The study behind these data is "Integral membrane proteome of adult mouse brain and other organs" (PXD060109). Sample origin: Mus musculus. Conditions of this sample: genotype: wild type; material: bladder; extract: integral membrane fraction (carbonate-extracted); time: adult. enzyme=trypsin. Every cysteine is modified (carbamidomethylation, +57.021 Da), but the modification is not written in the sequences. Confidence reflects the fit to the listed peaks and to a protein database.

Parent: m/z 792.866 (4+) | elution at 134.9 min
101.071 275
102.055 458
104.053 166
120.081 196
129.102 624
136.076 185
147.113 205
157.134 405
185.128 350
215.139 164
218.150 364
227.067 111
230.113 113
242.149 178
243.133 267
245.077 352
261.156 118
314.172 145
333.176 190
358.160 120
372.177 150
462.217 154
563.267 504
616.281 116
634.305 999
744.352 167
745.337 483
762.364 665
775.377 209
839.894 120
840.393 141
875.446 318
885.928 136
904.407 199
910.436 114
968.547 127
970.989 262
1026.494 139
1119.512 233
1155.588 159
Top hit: ALETQM[Oxidation]EEMKTQLEELEDELQATEDAK
Estimated confidence: weak, 55%
Other possibilities: ALETQMEEM[Oxidation]KTQLEELEDELQATEDAK - weak, 45%
The doubt is over which residue is modified.
Species: Mus musculus
Identified fragments (top candidate): immonium Q (101.071); immonium E (102.055); immonium M (104.053); y1-H2O (129.102); y1 (147.113); a2 (157.134); b2 (185.128); int LE-CO (215.139); y2 (218.150); int ED-H2O (227.067); int TQ (230.113); int QL (242.149); int LE (243.133); int ED (245.077); b3 (314.172); y3 (333.176); int LED (358.160); int LEE (372.177); y4 (462.217); y5 (563.267); y6 (634.305); y7-H2O (744.352); y7-NH3 (745.337); y7 (762.364); b14^2+ (839.894); b14^2+ M+1 (840.393); y8 (875.446); b15^2+ (904.407); y10 (1119.512)